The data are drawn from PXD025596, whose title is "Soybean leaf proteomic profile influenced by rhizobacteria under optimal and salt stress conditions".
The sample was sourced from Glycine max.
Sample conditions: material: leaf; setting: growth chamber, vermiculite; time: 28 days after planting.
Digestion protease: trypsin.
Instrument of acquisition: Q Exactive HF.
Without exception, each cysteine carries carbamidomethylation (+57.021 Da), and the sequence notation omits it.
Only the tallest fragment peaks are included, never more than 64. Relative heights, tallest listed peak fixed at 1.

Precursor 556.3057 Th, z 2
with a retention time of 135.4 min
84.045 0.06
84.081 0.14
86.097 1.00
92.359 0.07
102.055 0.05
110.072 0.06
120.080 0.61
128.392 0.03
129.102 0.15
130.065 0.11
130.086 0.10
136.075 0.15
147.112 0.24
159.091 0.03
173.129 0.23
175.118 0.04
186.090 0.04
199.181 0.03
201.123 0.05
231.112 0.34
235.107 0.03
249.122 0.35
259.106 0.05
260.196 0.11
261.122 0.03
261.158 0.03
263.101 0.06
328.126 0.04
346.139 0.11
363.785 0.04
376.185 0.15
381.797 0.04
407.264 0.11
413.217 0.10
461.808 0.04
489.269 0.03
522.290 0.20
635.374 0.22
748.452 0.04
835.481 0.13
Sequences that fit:
  EFSLLDFLK (0.99)
Modified residues: none; Calculated monoisotopic mass: 1110.5961 Da; Error: +0.7 ppm; Share of listed intensity explained: 78%; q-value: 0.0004
Peak assignments: 84.045 Imm-E-H2O, 84.081 Imm-K-NH3, 86.097 Imm-L/I, 102.055 a(1), 120.080 Imm-F, 129.102 y(1)-H2O, 130.086 y(1)-NH3, 147.112 y(1), 173.129 internal SL-CO, 201.123 internal SL, 235.107 internal FS, 249.122 a(2), 259.106 b(2)-H2O, 260.196 y(2), 261.158 internal FL, 263.101 internal DF, 346.139 b(3)-H2O, 376.185 internal LDF, 407.264 y(3), 489.269 internal LLDF, 522.290 y(4), 635.374 y(5), 748.452 y(6), 835.481 y(7)